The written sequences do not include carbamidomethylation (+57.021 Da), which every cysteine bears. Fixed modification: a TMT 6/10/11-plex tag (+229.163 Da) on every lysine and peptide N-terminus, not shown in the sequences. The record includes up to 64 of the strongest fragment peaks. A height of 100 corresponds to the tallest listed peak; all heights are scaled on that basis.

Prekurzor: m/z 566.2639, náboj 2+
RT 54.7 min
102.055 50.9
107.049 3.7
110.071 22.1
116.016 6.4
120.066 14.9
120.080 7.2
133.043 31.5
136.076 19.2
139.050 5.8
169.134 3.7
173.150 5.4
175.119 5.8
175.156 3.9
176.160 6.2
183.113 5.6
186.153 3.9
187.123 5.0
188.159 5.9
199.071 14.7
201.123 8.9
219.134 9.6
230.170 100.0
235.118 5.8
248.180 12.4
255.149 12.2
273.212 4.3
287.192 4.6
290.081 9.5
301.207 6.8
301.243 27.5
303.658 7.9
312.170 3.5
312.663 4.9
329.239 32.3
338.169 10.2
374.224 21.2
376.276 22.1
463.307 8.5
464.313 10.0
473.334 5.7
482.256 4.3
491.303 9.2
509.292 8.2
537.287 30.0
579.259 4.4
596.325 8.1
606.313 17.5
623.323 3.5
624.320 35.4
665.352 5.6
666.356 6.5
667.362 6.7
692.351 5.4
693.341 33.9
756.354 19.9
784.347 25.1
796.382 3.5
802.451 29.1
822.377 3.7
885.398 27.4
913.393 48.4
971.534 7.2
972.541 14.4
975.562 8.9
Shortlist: {"GSYSCEVT": "confident"}
Modifications: only the fixed ones
Precursor error: +1.4 ppm
Share of listed intensity explained: 52%
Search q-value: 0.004
Termini: one end was not made by the enzyme
Peak assignments:
  102.055 y1-H2O
  120.066 y1
  133.043 imm. C(cam)
  136.076 imm. Y
  201.123 y2-H2O
  219.134 y2
  230.170 cleaved tag
  287.192 b1
  374.224 b2
  509.292 a3
  537.287 b3
  596.325 a4
  606.313 b4-H2O
  624.320 b4
  756.354 a5
  784.347 b5
  885.398 a6
  913.393 b6

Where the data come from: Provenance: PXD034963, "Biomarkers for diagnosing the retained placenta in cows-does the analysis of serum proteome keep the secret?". Organism of origin: Bos taurus. Recorded for this sample: material: serum; time: 12-24 h after calving; mixed groups: retained placenta and physiologic puerperium samples plus pooled internal standard. Peptides were produced with trypsin as the protease. Which instrument? Q Exactive.